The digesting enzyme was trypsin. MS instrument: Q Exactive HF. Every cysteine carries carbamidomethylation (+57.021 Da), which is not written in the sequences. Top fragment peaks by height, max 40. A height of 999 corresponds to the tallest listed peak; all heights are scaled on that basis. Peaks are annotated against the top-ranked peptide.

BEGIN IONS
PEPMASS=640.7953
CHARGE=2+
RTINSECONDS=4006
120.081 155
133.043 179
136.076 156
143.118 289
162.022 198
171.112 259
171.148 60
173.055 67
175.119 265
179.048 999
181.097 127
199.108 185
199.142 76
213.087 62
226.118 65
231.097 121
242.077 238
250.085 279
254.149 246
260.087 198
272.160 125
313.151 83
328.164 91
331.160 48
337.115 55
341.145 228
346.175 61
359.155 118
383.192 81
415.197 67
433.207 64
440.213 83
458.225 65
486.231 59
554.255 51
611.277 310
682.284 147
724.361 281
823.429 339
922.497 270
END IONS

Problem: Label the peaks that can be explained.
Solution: 120.081: Imm-F, 133.043: Imm-C(cam), 143.118: a2, 171.112: b2, 179.048: y1, 250.085: y2, 254.149: b3-H2O, 272.160: b3, 328.164: int. PTF-H2O, 337.115: y3, 346.175: int. PTF, 383.192: b4-H2O, 433.207: int. PTFS, 682.284: y6

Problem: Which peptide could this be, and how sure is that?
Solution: GITEPTPTFSAC
Confidence: 99%
Also possible: n/a

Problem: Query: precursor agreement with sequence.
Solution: Error in ppm: +0.5 (calculated m/z 640.7950).

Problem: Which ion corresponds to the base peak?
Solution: m/z 179.048 is identified as y1, representing the last residue (C), charge 1+.

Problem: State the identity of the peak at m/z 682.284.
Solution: m/z 682.284: y6, the last 6 residues (PTFSAC), charge 1+.